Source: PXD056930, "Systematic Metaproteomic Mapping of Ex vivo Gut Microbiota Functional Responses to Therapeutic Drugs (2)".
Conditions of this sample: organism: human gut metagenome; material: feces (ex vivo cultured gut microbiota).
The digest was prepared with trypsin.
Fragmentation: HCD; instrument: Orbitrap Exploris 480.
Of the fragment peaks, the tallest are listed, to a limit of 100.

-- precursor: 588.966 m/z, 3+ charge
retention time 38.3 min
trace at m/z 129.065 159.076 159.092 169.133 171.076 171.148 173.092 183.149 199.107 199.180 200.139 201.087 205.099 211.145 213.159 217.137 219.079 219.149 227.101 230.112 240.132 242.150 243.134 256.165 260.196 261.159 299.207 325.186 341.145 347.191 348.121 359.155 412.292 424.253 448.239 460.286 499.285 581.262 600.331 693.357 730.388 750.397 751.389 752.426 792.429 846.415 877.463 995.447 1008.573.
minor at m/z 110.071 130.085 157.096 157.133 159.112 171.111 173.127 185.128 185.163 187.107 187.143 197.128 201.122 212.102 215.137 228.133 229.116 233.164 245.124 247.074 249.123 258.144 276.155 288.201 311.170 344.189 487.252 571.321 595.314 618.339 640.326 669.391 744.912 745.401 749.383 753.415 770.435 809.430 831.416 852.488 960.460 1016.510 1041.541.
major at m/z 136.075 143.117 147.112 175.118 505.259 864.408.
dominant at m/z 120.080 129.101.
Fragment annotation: [(147.11, "y1"), (276.16, "y2"), (347.19, "y3"), (448.24, "y4"), (505.26, "y5"), (618.34, "y6"), (749.38, "y7"), (864.41, "y8"), (995.45, "y9"), (171.11, "b2"), (299.21, "b3"), (412.29, "b4"), (669.39, "b7"), (770.44, "b8"), (1016.51, "b10"), (129.10, "y1-H2O"), (130.09, "y1-NH3"), (258.14, "y2-H2O"), (487.25, "y5-H2O"), (600.33, "y6-H2O"), (752.43, "b8-H2O"), (753.42, "b8-NH3"), (143.12, "a2"), (212.10, "internal GAT-H2O"), (230.11, "internal GAT"), (348.12, "internal TMD"), (359.16, "internal EGAT")]
Match: GLKLEGATMDMLGTAEK
Probability: 0.99
Molecular formula: C74H129N19O26S2; Explained intensity: 33%; Backbone bonds with an ion: 13 of 16; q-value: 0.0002; Precursor neutral mass: 1763.876 Da; Order taken from the database: G1-L2, E5-A7